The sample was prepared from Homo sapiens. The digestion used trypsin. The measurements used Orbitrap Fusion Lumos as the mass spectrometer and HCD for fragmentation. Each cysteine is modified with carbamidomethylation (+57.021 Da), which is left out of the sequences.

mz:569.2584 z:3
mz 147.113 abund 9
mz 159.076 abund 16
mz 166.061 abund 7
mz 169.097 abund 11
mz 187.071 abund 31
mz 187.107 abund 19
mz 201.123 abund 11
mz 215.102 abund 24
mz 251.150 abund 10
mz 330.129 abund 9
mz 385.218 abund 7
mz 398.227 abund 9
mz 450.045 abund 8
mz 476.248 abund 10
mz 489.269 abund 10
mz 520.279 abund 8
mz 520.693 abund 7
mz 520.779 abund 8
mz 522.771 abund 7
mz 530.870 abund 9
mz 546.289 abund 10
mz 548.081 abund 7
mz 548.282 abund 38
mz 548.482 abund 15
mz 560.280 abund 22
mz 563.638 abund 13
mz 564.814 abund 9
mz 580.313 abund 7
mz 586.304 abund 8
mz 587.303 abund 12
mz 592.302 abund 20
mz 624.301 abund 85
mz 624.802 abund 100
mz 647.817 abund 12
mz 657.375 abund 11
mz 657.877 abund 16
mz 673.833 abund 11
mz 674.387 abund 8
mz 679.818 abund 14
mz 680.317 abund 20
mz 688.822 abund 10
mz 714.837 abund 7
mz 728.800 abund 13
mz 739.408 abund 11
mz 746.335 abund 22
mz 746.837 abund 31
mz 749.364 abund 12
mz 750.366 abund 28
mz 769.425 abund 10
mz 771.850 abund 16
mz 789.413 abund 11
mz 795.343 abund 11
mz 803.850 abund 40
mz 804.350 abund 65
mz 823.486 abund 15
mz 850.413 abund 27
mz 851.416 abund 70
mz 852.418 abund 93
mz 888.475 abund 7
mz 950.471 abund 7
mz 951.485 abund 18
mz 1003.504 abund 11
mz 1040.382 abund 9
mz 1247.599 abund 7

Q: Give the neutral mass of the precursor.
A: 1704.753 Da, from (m/z − 1.00728) × 3.

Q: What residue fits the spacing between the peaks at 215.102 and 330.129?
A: That is a gap of 115.027, so it matches aspartate (D) (residue mass 115.027).

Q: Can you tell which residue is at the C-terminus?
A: Lysine, K.

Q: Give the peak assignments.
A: 147.113 [y1 +K], 489.269 [y5], 546.289 [y6 +G], 674.387 [y7 +K], 789.413 [y8 +D], 888.475 [y9 +V], 1003.504 [y10 +D], 1247.599 [y12 +PM[Oxidation]], 624.301 [y12^2], 688.822 [y13^2 +E], 746.335 [y14^2 +D], 803.850 [y15^2 +D], 215.102 [b2 +VD], 330.129 [b3 +D], 592.302 [y12-CH4SO^2], 679.818 [y13-H2O^2], 680.317 [y13-NH3^2], 771.850 [y15-CH4SO^2], 795.343 [y15-NH3^2], 187.107 [a2], 624.802 [y12^2 M+1], 746.837 [y14^2 M+1], 804.350 [y15^2 M+1]

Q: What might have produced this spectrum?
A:
1) VDDEPM[Oxidation]DVDKGPGSTK	0.99

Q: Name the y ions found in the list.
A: y1, y5, y6, y7, y8, y9, y10, y12, y13, y14 and y15.

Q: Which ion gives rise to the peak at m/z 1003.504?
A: The ion at m/z 1003.504 is y10, corresponding to the last 10 residues (DVDKGPGSTK), charge 1+.

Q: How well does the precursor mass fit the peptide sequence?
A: The m/z calculates to 569.2577, so the error is +1.2 ppm.